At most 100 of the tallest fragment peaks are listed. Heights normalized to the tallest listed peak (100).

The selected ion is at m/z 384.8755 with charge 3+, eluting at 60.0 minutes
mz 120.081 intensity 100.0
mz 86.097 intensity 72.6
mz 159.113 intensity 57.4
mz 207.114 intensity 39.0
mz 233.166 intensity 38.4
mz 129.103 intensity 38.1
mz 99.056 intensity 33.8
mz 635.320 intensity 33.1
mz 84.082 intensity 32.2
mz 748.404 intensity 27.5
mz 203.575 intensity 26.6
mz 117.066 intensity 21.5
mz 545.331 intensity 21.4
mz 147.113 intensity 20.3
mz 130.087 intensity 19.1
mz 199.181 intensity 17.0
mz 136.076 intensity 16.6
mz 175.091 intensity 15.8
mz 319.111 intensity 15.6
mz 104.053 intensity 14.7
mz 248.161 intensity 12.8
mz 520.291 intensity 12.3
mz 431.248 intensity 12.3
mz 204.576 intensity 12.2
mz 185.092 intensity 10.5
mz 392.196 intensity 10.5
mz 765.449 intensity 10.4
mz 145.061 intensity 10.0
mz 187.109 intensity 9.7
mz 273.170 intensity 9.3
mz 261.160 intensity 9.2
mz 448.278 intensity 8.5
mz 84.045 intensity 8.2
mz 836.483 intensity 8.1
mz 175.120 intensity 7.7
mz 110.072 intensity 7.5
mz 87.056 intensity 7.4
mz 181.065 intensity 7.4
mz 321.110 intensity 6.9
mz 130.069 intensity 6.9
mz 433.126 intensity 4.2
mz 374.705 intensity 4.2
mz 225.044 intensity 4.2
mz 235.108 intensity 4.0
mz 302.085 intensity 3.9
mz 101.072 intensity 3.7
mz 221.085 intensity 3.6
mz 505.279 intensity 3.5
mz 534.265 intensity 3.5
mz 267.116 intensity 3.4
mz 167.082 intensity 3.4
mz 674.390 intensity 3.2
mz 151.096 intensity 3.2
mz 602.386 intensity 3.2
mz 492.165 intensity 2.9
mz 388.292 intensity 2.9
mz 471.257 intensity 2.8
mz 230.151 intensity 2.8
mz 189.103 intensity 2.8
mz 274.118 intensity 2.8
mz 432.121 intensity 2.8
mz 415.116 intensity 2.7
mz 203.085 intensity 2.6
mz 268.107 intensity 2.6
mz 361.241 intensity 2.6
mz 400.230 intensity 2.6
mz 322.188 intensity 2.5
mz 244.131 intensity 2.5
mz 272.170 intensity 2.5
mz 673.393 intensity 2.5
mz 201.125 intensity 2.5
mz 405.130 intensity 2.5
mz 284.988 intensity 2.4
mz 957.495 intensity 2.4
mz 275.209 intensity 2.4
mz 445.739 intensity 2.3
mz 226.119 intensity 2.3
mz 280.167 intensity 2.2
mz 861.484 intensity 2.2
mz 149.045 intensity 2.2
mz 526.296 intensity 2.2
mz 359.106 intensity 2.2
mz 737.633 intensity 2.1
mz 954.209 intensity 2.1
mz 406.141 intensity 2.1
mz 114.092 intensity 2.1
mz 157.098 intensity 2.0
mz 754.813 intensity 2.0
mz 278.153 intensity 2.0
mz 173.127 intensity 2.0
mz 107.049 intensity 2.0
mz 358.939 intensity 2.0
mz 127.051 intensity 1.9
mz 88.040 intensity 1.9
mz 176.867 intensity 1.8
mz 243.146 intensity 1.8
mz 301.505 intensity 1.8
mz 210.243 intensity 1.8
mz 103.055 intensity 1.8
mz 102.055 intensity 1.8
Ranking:
* GSFLIDKNMK - secure, 99%
Modified residues: none; Formula: C51H85N13O15S; Theoretical neutral mass: 1151.6009 Da; Precursor mass error: +3.3 ppm; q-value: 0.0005; Protein: 26 kDa antigen (F7218_02555, Q93SI8); Residues: 125-134; Precursor neutral mass: 1151.605 Da; Stretches of unproven order: G1-S2
Labelled peaks: 147.113 is y1 | 278.153 is y2 | 392.196 is y3 | 520.291 is y4 | 635.320 is y5 | 748.404 is y6 | 374.705 is y6 2+ | 861.484 is y7 | 431.248 is y7 2+ | 145.061 is b2 | 129.103 is y1-H2O | 130.087 is y1-NH3 | 127.051 is b2-H2O | 274.118 is b3-H2O | 117.066 is a2 | 471.257 is int(IDKN) | 84.082 is imm K-NH3 | 86.097 is imm L/I | 87.056 is imm N | 88.040 is imm D | 104.053 is imm M | 120.081 is imm F

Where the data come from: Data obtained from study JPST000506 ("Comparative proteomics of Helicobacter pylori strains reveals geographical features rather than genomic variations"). Recorded for this sample: organism: Helicobacter pylori. Enzyme used for proteolysis: trypsin.